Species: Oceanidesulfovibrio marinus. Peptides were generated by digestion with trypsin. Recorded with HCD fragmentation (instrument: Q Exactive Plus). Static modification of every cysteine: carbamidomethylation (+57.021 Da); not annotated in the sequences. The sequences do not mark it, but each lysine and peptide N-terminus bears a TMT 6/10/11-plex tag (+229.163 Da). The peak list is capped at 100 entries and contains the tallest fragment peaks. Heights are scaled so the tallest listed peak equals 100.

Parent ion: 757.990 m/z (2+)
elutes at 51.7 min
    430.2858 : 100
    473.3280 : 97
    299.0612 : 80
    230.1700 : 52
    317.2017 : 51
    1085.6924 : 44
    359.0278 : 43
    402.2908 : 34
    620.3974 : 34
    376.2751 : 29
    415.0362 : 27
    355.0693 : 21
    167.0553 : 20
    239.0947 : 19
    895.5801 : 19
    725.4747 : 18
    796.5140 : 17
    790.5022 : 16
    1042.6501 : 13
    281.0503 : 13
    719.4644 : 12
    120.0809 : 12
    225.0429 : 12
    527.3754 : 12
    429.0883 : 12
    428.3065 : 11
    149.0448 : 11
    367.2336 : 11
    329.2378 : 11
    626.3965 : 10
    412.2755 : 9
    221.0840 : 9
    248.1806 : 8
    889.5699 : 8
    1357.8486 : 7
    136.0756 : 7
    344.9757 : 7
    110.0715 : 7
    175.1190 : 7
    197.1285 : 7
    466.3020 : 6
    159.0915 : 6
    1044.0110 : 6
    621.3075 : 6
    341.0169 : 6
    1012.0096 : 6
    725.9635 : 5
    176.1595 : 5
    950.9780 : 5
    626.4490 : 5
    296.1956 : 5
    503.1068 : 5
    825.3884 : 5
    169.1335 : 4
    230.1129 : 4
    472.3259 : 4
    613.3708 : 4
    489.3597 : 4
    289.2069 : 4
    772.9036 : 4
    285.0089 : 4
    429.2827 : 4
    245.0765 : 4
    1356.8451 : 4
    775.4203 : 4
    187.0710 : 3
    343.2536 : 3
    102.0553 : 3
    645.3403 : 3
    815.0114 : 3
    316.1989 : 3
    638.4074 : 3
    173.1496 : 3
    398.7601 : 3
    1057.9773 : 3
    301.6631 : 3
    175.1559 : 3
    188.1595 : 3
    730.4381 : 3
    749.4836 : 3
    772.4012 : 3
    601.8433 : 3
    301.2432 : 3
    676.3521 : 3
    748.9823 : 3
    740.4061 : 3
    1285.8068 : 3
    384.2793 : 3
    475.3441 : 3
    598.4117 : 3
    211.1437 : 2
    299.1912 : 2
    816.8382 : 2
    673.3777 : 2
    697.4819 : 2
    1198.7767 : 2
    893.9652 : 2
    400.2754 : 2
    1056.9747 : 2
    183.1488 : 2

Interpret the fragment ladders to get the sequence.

Charge 2+ and m/z 757.990 put the neutral mass of the precursor at 1513.965 Da.

From the C-terminus, the y series, with water plus one proton (19.018) as its origin:
y1 376.2751: +357.2573 = K(+229.16)
y2 473.3280: +97.0529 = P
y3 620.3974: +147.0694 = F
y4 719.4644: +99.0670 = V
y5 790.5022: +71.0378 = A
y6 889.5699: +99.0677 = V
y8 1085.6924: +196.1225 = a gap that may be P + V (this step gives no order)
y9 1198.7767: +113.0843 = L/I
Gap between the last y ion and the whole peptide (MH+): 316.20 = S with the terminal +229.16

Reading from the N-terminal end, the b series starts at a proton (1.007):
b1 317.2017: +316.1944 = S with the terminal +229.16
b2 430.2858: +113.0841 = L/I
b? 725.4747: +295.1889 = a gap (residues unknown)
b? 796.5140: +71.0393 = A
b? 895.5801: +99.0661 = V
b? 1042.6501: +147.0700 = F
Whole peptide (MH+, less water) minus the last b ion: 454.31 = a gap that may be K(+229.16) + P (this step gives no order)

Result: SL[gap 196.1225]VAVFPK, incomplete where a mass is shown. Mass does not tell L from I, so L stands for either.

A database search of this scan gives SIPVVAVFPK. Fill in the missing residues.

196.1225 = PV (calculated 196.121)
The peptide's calculated mass is 1513.964 Da.

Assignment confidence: high
Peak identities:
- 120.0809: immonium F
- 169.1335: internal-PV-CO
- 183.1488: internal-IP-CO
- 197.1285: internal-PV
- 211.1437: internal-IP
- 230.1700: whole tag
- 289.2069: a1
- 296.1956: internal-PVV
- 317.2017: b1
- 367.2336: internal-PVVA
- 376.2751: y1
- 402.2908: a2
- 412.2755: b2-H2O
- 430.2858: b2
- 466.3020: internal-PVVAV
- 473.3280: y2
- 613.3708: internal-PVVAVF
- 620.3974: y3
- 697.4819: a5
- 719.4644: y4
- 725.4747: b5
- 748.9823: parent-H2O²⁺
- 749.4836: parent-H2O²⁺ iso1
- 790.5022: y5
- 796.5140: b6
- 889.5699: y6
- 895.5801: b7
- 1042.6501: b8
- 1085.6924: y8
- 1198.7767: y9